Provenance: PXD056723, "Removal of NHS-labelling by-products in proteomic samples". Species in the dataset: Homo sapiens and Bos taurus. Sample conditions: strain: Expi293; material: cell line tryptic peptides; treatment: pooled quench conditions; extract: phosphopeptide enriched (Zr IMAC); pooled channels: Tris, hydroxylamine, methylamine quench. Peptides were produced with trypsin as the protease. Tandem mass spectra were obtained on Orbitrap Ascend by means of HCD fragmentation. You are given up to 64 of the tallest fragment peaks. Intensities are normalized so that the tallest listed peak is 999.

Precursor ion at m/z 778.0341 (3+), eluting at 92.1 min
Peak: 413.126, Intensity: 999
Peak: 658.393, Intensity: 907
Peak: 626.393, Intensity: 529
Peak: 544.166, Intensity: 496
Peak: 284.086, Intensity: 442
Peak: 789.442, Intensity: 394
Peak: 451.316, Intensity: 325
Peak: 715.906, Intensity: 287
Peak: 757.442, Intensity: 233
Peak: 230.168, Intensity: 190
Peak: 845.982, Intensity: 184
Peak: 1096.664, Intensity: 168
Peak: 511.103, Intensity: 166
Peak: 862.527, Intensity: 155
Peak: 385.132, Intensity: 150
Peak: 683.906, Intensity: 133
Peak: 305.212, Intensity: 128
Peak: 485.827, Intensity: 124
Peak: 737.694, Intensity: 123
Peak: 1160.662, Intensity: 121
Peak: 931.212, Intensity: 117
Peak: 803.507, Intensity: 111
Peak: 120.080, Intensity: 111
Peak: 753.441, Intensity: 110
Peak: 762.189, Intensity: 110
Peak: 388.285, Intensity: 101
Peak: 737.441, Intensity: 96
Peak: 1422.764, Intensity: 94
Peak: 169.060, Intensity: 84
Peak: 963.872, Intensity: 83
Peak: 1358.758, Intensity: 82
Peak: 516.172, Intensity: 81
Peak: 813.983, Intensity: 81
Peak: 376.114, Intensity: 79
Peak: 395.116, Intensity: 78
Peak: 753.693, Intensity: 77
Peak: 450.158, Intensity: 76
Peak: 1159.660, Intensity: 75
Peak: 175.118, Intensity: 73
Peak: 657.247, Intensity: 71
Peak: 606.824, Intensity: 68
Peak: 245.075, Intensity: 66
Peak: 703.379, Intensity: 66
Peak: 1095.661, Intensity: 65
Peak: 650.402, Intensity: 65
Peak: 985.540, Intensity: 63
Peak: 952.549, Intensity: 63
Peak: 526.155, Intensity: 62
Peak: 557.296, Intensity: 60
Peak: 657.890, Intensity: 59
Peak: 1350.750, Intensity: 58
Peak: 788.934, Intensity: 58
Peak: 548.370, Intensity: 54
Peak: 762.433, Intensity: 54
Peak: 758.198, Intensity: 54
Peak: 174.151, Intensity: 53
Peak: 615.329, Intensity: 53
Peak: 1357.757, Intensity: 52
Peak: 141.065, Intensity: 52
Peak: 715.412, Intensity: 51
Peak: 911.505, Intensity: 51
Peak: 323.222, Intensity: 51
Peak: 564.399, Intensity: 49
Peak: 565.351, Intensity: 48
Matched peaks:
m/z 451.316: y1
m/z 485.827: y3(2+)
m/z 658.393: y6(2+)
m/z 715.906: y7(2+)
m/z 789.442: y8(2+)
m/z 845.982: y9(2+)
m/z 911.505: y10(2+)
m/z 511.103: b4
m/z 626.393: y6-64(2+)
m/z 683.906: y7-64(2+)
m/z 757.442: y8-64(2+)
m/z 813.983: y9-64(2+)
m/z 169.060: b2-98
m/z 284.086: b3-98
m/z 413.126: b4-98
m/z 544.166: b5-98
m/z 657.247: b6-98
m/z 245.075: int(DE)
m/z 376.114: int(DEM)
m/z 120.080: immonium F
m/z 305.212: tag ion
Hits:
1. (ac)-S(ph)GDEMIFDPTM(ox)SK(tmtpro)K(tmtpro), probability 0.99
Modifications: acetylation on the N-terminus, phosphorylation on S1, oxidation on M11, a TMTpro tag on K13 and a TMTpro tag on K14 | Theoretical neutral mass: 2331.1025 Da | Matched intensity: 63% | Cleavages seen: 7 of 13 | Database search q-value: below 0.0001 | Residues whose order the peaks leave open: S1-E4, P9-M11, S12-K13